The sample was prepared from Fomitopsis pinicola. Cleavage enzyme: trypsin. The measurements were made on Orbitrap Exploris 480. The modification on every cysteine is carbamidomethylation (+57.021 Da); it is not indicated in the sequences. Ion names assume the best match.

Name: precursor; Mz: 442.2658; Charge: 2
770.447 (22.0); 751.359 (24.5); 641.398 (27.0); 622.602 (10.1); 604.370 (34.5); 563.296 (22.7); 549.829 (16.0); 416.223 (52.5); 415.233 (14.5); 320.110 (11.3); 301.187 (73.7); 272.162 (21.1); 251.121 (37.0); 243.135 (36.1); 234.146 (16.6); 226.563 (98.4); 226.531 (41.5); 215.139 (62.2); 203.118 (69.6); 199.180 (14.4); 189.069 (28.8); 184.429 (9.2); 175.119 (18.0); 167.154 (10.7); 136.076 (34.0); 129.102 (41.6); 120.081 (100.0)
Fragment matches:
301.187 y3
415.233 y4
641.398 y6
770.447 y7
243.135 b2
129.102 y1-H2O
215.139 a2
Best candidate: IELINPGK [98%]
Calculated monoisotopic mass: 882.5175 Da | Precursor error: -0.5 ppm | Share of listed intensity explained: 29% | Bonds covered: 4 of 7 | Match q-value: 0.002 | Observed mass: 882.517 Da | Residues whose order the peaks leave open: P6-K8